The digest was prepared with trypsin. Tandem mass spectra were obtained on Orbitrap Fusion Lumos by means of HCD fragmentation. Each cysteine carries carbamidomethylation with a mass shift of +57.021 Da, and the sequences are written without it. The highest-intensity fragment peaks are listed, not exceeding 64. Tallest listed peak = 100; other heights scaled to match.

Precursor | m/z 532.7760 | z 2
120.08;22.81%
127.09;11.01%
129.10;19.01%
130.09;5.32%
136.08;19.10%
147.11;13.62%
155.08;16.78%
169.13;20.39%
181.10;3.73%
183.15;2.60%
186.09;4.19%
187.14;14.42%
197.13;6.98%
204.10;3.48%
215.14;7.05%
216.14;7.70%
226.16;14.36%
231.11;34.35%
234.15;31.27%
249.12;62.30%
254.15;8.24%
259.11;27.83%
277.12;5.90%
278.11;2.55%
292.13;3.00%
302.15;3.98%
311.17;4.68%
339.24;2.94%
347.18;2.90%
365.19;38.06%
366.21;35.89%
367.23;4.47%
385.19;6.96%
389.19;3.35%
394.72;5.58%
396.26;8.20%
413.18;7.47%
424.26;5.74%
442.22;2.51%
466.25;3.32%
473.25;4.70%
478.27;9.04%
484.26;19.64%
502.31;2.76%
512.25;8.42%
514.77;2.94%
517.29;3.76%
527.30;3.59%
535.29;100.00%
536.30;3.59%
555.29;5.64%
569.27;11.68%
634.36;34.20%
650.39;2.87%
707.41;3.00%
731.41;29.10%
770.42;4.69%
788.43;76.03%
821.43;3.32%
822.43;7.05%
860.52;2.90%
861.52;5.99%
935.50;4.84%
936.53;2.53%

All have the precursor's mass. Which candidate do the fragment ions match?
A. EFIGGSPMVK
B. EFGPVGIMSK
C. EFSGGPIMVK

Choice B, EFGPVGIMSK.

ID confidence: high, 99%
Ions assigned:
y5	535.29
y8	788.43
a2	249.12
y3	365.19
y7^2+	366.21
y6	634.36
y2	234.15
y7	731.41
b2-18	259.11
immonium F	120.08
internal PV-28	169.13
y1-18	129.10
internal GP	155.08
y1	147.11
b6-18	569.27
internal GP-28	127.09
y4	478.27
b5-18	512.25
internal GPV	254.15
y2-18	216.14
b4-18	413.18
internal PV	197.13
b2	277.12
y8^2+	394.72
y1-17	130.09
y9	935.50
y8-18	770.42
internal GPVG	311.17
internal PVGI	367.23
internal GIM	302.15
y5-18	517.29
internal GIMS	389.19
y3-18	347.18